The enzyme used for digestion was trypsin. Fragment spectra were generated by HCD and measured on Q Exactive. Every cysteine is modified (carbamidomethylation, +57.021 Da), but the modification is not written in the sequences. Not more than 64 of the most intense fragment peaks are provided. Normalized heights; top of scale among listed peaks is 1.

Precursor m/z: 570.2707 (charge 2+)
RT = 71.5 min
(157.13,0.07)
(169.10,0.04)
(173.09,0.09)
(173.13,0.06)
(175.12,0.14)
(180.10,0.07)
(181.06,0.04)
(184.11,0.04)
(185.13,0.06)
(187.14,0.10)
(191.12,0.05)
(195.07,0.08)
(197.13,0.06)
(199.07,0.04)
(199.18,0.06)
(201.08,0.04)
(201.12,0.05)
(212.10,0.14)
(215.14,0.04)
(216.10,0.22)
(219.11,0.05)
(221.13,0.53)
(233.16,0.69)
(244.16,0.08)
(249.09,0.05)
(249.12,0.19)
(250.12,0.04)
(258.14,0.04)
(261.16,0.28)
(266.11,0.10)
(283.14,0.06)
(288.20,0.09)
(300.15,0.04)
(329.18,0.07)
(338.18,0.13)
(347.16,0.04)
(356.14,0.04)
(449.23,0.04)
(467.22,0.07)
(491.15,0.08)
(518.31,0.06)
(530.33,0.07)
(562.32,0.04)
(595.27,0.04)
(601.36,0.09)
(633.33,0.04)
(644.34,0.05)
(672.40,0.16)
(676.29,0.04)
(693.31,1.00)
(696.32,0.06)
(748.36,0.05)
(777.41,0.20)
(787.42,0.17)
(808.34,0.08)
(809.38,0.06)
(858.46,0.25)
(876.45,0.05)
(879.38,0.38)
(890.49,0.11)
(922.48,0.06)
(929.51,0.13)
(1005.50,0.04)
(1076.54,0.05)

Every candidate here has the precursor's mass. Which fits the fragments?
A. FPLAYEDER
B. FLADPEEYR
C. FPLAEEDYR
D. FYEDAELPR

Option B. Matched b and y fragment ions: 1 for A, 8 for B, 2 for C and 1 for D.

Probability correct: 0.99
Labelled peaks:
ion	m/z
y1+	175.12
a2+	233.16
b2+	261.16
int LAD	300.15
y2+	338.18
y5++	347.16
int PEE	356.14
y3+	467.22
y5-NH3+	676.29
y5+	693.31
y6+	808.34
y7+	879.38